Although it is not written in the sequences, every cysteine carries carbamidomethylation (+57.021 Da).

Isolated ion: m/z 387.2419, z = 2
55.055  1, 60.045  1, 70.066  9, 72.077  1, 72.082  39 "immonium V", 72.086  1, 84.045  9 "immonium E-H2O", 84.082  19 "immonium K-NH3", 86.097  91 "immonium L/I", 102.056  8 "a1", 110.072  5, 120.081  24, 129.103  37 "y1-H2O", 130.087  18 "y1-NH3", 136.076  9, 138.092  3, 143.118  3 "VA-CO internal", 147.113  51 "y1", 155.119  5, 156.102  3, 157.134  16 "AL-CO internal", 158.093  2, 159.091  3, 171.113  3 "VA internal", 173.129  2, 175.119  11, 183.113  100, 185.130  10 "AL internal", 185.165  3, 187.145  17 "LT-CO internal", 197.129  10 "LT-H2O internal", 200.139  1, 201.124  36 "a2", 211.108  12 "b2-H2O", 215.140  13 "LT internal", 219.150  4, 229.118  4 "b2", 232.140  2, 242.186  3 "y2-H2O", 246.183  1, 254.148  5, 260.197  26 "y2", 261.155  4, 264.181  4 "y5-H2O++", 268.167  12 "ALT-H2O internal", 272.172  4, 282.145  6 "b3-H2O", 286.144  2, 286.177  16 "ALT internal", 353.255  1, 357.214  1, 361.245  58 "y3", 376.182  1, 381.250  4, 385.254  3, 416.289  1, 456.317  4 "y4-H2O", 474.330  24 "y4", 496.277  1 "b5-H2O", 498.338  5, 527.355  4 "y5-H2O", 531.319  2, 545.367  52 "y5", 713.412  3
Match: EVALTLK - very likely
Precursor mass error: -0.3 ppm
Intensity explained: 72%
Bond coverage: 5 of 6
From protein: threonine--tRNA ligase (SMACR_03505, A0A8S8ZFC1)
Stretches of unproven order: E1-V2

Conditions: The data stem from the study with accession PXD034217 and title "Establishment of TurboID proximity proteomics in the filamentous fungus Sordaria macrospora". The sample material stems from Sordaria macrospora. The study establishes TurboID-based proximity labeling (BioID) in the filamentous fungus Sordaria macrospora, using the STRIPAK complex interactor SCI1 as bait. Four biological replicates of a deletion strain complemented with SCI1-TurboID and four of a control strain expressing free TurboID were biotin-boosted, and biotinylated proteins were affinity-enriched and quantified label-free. Recorded for this sample: material: mycelium; medium: Sordaria Westergaard's medium with 50 nM biotin and 40 mg/L arginine; time: 4 days growth; treatment: biotin boost 10 µM, 30 min; extract: biotin affinity purification (Strep-Tactin). Enzymatic digestion was performed using trypsin. The measurements were made on Q Exactive HF. Processing: isotope clusters collapsed and converted to charge 1; other peaks left as measured.